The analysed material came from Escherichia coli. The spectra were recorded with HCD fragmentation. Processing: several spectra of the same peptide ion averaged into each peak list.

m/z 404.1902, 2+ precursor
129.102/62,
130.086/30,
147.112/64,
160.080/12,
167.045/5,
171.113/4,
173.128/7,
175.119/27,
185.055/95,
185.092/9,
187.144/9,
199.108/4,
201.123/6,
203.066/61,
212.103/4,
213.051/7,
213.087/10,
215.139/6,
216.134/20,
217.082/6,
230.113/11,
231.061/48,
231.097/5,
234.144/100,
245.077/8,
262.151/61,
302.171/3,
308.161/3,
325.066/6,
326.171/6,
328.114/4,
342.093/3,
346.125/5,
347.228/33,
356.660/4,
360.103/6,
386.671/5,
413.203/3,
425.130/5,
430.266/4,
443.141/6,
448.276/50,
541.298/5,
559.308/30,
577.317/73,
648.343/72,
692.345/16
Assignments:
- y1-H2O, 129.102
- y1-NH3, 130.086
- y1, 147.112
- int(LS-CO), 173.128
- int(TL-CO), 187.144
- int(LS), 201.123
- a2, 203.066
- b2-H2O, 213.051
- int(ET-H2O), 213.087
- int(TL), 215.139
- y2-H2O, 216.134
- int(DE-CO), 217.082
- b2, 231.061
- int(ET), 231.097
- y2, 234.144
- int(DE), 245.077
- int(TLS), 302.171
- int(DET-H2O), 328.114
- b3-H2O, 342.093
- int(DET), 346.125
- y3, 347.228
- b3, 360.103
- y4-H2O, 430.266
- b4-H2O, 443.141
- y4, 448.276
- y5-H2O, 559.308
- y5, 577.317
- y6, 692.345
Proposed peptides:
1) DDETLSK (99%)
PTMs: none
Monoisotopic mass: 806.3658 Da
Share of listed intensity explained: 67%
Protein: Phosphoglycerate kinase (pgk, P0A799)
Residues: 121-127
Species: Escherichia coli